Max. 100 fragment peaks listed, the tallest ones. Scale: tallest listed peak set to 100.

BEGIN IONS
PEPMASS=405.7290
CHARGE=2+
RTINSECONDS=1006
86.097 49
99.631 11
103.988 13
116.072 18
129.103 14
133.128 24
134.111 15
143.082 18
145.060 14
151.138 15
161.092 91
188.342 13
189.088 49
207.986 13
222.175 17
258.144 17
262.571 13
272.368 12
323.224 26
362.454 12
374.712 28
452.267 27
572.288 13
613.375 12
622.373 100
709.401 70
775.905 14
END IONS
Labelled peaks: 86.10 Imm-L/I, 133.13 y1-18, 134.11 y1-17, 145.06 SG internal, 151.14 y1, 161.09 a2, 189.09 b2, 222.18 y2, 258.14 SGL internal, 323.22 y3, 452.27 y4, 622.37 y6, 709.40 y7
Best match: TSGLETAK[+4.0251]
Certainty: very high
Calculated mass: 809.4433 Da | Explained intensity: 71% | Bond coverage: 6 of 7 | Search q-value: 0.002 | Neutral mass: 809.443 Da

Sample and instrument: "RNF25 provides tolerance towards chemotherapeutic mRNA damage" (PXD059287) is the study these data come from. Species of origin: Homo sapiens. Recorded for this sample: strain: HAP1; material: cells; dose: 5 µM; time: 4 hours; extract: diGly (ubiquitin remnant) peptide enrichment. For digestion, trypsin was used. Run on Q Exactive Plus, fragmented with HCD.